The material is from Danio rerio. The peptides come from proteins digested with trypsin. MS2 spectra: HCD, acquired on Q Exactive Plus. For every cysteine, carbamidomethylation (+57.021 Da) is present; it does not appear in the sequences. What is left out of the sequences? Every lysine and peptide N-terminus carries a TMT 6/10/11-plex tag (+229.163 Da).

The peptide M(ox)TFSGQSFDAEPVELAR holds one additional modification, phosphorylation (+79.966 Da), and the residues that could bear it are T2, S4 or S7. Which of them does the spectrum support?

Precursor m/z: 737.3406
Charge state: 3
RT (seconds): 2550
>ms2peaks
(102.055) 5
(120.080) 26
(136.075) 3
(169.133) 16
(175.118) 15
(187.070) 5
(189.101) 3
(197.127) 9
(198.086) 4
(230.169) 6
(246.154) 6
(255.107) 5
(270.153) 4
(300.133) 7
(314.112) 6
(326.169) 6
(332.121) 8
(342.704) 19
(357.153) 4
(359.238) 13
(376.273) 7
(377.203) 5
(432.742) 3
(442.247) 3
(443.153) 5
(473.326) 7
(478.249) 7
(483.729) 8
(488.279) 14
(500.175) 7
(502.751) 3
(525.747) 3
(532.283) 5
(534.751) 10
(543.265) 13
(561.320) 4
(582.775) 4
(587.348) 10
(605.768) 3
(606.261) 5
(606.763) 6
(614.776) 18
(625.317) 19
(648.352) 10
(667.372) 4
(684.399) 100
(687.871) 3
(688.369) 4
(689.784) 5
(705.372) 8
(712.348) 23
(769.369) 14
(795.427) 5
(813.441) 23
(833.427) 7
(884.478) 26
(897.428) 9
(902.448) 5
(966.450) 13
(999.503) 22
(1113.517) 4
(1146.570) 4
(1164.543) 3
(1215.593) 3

What is seen for b4 at 712.348, b5 at 769.369 and b6 at 897.428 fits S7 and does not fit S4. Compatible with b3 at 625.317, b4 at 712.348 and b5 at 769.369: S7. Not compatible: T2. The modification sits at S7, so the peptide is M(ox)TFSGQS(ph)FDAEPVELAR.

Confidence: 0.99
Identified fragments:
102.055,Imm-E
120.080,Imm-F
169.133,internal PV-CO
175.118,y1
187.070,internal DA
197.127,internal PV
230.169,whole tag
246.154,y2
326.169,internal EPV
342.704,y6^2
359.238,y3
377.203,b1
478.249,b2
488.279,y4
561.320,b3-CH4SO
587.348,y5
625.317,b3
648.352,b4-CH4SO
667.372,y6-NH3
684.399,y6
705.372,b5-CH4SO
712.348,b4
769.369,b5
795.427,y7-H2O
813.441,y7
833.427,b6-CH4SO
884.478,y8
897.428,b6
966.450,b7-H3PO4
999.503,y9
1113.517,b8-H3PO4
1146.570,y10
1215.593,y11-H3PO4